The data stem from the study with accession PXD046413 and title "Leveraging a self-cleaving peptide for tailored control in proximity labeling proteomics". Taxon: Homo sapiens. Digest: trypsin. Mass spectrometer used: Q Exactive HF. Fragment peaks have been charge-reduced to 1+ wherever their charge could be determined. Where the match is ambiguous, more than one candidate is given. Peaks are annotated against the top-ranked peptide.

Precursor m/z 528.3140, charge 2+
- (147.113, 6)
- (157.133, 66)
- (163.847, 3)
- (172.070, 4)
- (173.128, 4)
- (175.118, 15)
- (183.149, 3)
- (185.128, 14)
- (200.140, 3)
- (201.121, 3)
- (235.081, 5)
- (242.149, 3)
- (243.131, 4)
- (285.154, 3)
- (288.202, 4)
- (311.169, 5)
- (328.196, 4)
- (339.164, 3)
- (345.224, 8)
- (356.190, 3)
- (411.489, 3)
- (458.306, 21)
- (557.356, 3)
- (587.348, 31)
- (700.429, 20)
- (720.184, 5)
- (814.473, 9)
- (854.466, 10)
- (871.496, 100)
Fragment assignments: 175.118 = y1+ | 288.202 = y2+ | 345.224 = y3+ | 458.306 = y4+ | 587.348 = y5+ | 700.429 = y6+ | 814.473 = y7+ | 871.496 = y8+ | 185.128 = b2+ | 242.149 = b3+ | 356.190 = b4+ | 328.196 = y3-NH3+ | 854.466 = y8-NH3+ | 339.164 = b4-NH3+ | 157.133 = a2+ | 172.070 = internal GN | 243.131 = internal IE | 285.154 = internal IGN
Possible identities:
- AIGNIELGIR - 99%
Elemental formula: C46H82N14O14
Theoretical neutral mass: 1054.6135 Da
Bond coverage: 8 of 9
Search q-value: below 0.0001
Protein match: Microtubule-associated protein 1B (MAP1B, P46821)
Position in protein: 55-64
Stretches of unproven order: A1-I2